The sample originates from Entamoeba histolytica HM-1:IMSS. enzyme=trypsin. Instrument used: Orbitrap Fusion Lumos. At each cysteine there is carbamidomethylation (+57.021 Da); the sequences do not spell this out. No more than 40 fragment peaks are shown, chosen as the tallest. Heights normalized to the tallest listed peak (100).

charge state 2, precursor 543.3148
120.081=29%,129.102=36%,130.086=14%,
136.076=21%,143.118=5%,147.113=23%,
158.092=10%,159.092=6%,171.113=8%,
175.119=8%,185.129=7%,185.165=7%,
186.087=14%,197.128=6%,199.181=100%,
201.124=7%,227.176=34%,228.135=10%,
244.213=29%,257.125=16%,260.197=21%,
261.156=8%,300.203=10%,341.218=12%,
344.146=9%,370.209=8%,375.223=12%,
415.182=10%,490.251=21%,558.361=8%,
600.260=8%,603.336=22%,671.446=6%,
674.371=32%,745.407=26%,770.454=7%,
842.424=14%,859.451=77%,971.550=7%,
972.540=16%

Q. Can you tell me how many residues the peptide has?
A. Number of residues: 10.

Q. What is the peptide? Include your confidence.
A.
  LLNAAIDDLK (99%)

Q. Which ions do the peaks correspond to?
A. 129.102 = y1-18 | 130.086 = y1-17 | 147.113 = y1 | 158.092 = NA-28 internal | 185.129 = AI internal | 186.087 = NA internal | 199.181 = a2 | 227.176 = b2 | 228.135 = LN internal | 257.125 = NAA internal | 260.197 = y2 | 341.218 = b3 | 344.146 = IDD internal | 370.209 = LNAA internal | 375.223 = y3 | 415.182 = AIDD internal | 490.251 = y4 | 603.336 = y5 | 674.371 = y6 | 745.407 = y7 | 842.424 = y8-17 | 859.451 = y8 | 972.540 = y9